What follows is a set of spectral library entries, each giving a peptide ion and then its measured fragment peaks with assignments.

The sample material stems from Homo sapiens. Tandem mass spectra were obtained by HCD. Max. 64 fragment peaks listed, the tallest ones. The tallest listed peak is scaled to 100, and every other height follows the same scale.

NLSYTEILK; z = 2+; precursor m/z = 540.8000
110.072 8
120.082 12
129.103 10 y1-H2O
130.066 5
130.087 6 y1-NH3
132.082 6
136.076 10 immonium Y
138.092 5
141.103 6
147.113 11 y1
155.119 18
159.092 15
170.061 12
175.120 6
183.114 24 internal LS-H2O
185.165 4
200.140 100 a2
201.124 3 internal LS
211.108 7 b2-NH3
213.993 3
215.140 5
223.108 5 internal SY-CO
228.135 24 b2
231.099 5 internal TE
232.004 3
244.109 3
251.104 4 internal SY
255.020 6
256.003 6
260.198 13 y2
273.030 4
274.015 6
280.129 1
284.011 37
297.031 2
297.157 4 b3-H2O
315.041 18
334.142 5 internal SYT-H2O
344.183 5 internal TEI
352.152 4 internal SYT
373.281 8 y3
394.161 2 internal YTE
394.942 2
454.980 4
455.971 5
463.182 10
481.196 14 internal SYTE
488.776 3
496.995 7
502.323 5 y4
523.779 6
534.587 2
566.283 5
576.269 6
594.282 9
603.377 12 y5
689.351 3
707.359 3
766.440 21 y6
835.460 3 y7-H2O
853.471 78 y7
962.484 2
966.555 3 y8
976.541 10
Probability correct: 90%

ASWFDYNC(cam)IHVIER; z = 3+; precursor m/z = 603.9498
129.102 6
130.065 11
131.081 8 a2
132.081 11
136.075 20 immonium Y
147.113 2
159.077 8 b2
159.091 100 immonium W
170.060 11
173.128 7
175.119 15 y1
187.086 11
233.163 14
234.126 3
235.106 3 internal FD-CO
246.124 20 internal SW-CO
251.102 11
256.107 5 internal SW-H2O
261.160 2
263.102 8 internal FD
274.119 11 internal SW
275.079 3 internal NC(cam)
278.112 2 internal YN
289.134 11
299.139 2
304.160 10 y2
306.158 11 internal WF-CO
317.129 3
327.144 14 b3-H2O
327.188 7 y5++
334.153 3 internal WF
417.245 20 y3
462.162 2
463.745 6 y7++
516.313 22 y4
520.769 11 y8++
545.585 8
560.299 2
589.770 5
594.292 2
602.300 23 y9++
616.295 3
651.295 3 y10-NH3++
653.370 52 y5
659.812 33 y10++
661.329 6
663.294 12
724.837 7 y11-NH3++
725.327 5
732.381 7
733.345 37 y11++
766.461 13 y6
803.297 2
818.386 4
885.464 9
926.486 18 y7
949.470 14
950.375 3
1040.528 16 y8
1096.532 5
1203.592 3 y9
1204.580 3
1318.617 6 y10
1319.595 2
Probability correct: 99%

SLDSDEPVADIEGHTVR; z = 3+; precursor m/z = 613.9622
129.102 17
130.086 18
133.086 4
136.075 48
147.113 30
155.117 18
169.133 15
173.128 97 a2
175.119 19 y1
183.113 15 b2-H2O
183.149 13
197.128 6
201.123 38 b2
211.143 7
215.138 16
223.107 24
243.133 5
245.077 5
246.126 12
249.159 4
260.196 7
268.164 6 internal PVA
300.082 5 internal DSD-H2O
316.150 5 b3
318.093 6 internal DSD
357.249 54
376.193 7
383.191 11 internal PVAD
409.219 4
512.294 5 y4
569.315 20 y5
572.285 6
576.271 6
597.316 35 y11++
597.821 37 y11++ 13C
602.327 7
606.279 6
652.832 18 y12-H2O++
670.317 5
692.306 4
698.354 17 y6
700.349 4
703.288 4
764.318 4
798.322 5
798.477 9
806.807 5
811.438 15 y7
820.385 6 y15++
827.330 4
830.908 5
850.436 4
873.322 100
874.313 27
899.532 5
926.468 22 y8
979.470 13
997.504 34 y9
1030.543 12
1055.466 12
1083.457 18
1084.473 5
1096.573 5 y10
1193.624 20 y11
Probability correct: 99%

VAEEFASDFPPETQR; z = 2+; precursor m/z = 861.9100
120.082 4 immonium F
134.996 6
136.078 4
145.034 3
149.799 4
155.015 3
161.833 3
164.118 3
171.116 9 b2
175.122 4 y1
201.090 5 internal AE
228.308 5
236.080 4
325.411 5
330.133 5 internal AEE
368.408 5
404.231 11 y3
417.781 5
448.953 5
461.619 5
464.964 8
473.963 6
477.204 7 internal AEEF
508.973 11
630.326 11 y5
687.937 12
727.384 100 y6
727.502 10
768.136 8
796.465 6
874.454 36 y7
989.484 25 y8
1076.514 33 y9
1123.225 6
1147.547 34 y10
1294.628 22 y11
1479.155 6
1731.567 8
Probability correct: 99%